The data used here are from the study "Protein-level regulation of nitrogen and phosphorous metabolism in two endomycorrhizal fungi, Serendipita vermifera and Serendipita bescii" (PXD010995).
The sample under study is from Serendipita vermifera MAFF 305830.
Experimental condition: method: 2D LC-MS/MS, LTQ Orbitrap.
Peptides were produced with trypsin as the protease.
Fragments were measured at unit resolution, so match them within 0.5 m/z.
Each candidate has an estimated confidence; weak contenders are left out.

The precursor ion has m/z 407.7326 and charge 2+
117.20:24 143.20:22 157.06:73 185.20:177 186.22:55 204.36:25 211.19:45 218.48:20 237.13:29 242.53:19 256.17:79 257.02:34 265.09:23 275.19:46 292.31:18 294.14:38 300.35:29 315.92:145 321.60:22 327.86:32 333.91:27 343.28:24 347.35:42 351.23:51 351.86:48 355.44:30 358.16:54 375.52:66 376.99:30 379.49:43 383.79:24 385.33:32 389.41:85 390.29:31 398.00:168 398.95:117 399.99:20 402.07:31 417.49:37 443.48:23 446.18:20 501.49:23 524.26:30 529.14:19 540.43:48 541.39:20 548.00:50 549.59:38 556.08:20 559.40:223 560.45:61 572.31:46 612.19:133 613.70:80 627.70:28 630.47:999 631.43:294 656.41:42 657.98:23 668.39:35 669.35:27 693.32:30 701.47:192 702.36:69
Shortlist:
  IAAFHAGK: 99%
PTMs: none | Chemical formula: C38H59N11O9 | Explained intensity: 54% | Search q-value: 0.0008 | From protein: Large ribosomal subunit protein uL18 C-terminal eukaryotes domain-containing protein (M408DRAFT_330884, A0A0C3B2X7) | Protein's organism: Serendipita vermifera | Measured neutral mass: 813.451 Da
What each peak is:
630.47 → y6
631.43 → y6 iso1
559.40 → y5
701.47 → y7
185.20 → b2
315.92 → y6^2
256.17 → b3
702.36 → y7 iso1
560.45 → y5 iso1
540.43 → b5
275.19 → y3
668.39 → b7
385.33 → b4-H2O
204.36 → y2